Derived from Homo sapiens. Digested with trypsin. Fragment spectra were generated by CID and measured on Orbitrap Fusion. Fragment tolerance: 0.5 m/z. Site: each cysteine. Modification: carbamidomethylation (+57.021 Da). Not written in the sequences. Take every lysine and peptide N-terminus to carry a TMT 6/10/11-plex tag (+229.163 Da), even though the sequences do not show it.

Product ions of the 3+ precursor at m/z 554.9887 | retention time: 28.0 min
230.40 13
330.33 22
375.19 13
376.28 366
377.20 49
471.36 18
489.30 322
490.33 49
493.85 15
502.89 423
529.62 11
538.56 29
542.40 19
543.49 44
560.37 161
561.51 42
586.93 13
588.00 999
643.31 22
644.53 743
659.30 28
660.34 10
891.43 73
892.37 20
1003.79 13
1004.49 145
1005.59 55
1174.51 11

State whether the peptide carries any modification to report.
None to report.

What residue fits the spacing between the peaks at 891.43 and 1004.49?
Gap: 113.06 | Match: leucine or isoleucine (L/I) | Residue mass: 113.08

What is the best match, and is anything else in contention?
  LCDSGELVAIK | very strong

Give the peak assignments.
330.33 (y_4 2+) | 376.28 (y_1) | 377.20 (y_1 iso1) | 489.30 (y_2) | 490.33 (y_2 iso1) | 502.89 (b_7 2+) | 542.40 (y_3-H2O) | 560.37 (y_3) | 561.51 (y_3 iso1) | 588.00 (b_9 2+) | 644.53 (b_10 2+) | 659.30 (y_4) | 660.34 (y_4 iso1) | 891.43 (b_6) | 892.37 (b_6 iso1) | 1004.49 (b_7) | 1005.59 (b_7 iso1) | 1174.51 (b_9)